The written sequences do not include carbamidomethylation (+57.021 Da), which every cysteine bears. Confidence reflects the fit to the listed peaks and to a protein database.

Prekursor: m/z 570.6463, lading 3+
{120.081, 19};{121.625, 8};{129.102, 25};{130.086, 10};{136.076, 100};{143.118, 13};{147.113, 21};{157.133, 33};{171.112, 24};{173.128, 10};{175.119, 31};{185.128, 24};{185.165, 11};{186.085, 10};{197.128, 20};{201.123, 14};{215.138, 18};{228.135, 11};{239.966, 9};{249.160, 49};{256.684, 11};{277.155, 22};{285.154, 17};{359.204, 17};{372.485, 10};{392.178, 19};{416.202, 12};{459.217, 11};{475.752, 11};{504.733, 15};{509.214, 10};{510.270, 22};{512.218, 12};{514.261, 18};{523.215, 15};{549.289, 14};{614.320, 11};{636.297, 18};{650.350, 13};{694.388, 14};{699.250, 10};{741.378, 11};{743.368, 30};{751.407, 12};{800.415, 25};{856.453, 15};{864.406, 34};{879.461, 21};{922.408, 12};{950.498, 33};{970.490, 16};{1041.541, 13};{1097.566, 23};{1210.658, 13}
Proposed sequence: LAESVLFAQTYKPSR [secure]
Modifications: none | Error: +1.3 ppm | Intensity explained: 36% | Bonds covered: 9 of 14 | Protein: Coatomer subunit beta' (ASPBRDRAFT_51863, A0A1L9UWZ5) | Protein positions: 751-765 | Precursor neutral mass: 1708.917 Da | Stretches of unproven order: L1-A2, E3-V5, Y11-K12, P13-S14
Assigned peaks: F immonium at 120.081, Y immonium at 136.076, a(2) at 157.133, y(1) at 175.119, b(2) at 185.128, y(3) at 359.204, y(8)++ at 475.752, y(9)++ at 549.289, y(5) at 650.350, y(6) at 751.407, y(7) at 879.461, y(8) at 950.498, y(9) at 1097.566, y(10) at 1210.658

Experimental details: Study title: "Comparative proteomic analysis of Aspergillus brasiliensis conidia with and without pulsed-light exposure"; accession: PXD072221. Species of origin: Aspergillus brasiliensis CBS 101740. Protease: trypsin. Data acquired on Q Exactive HF.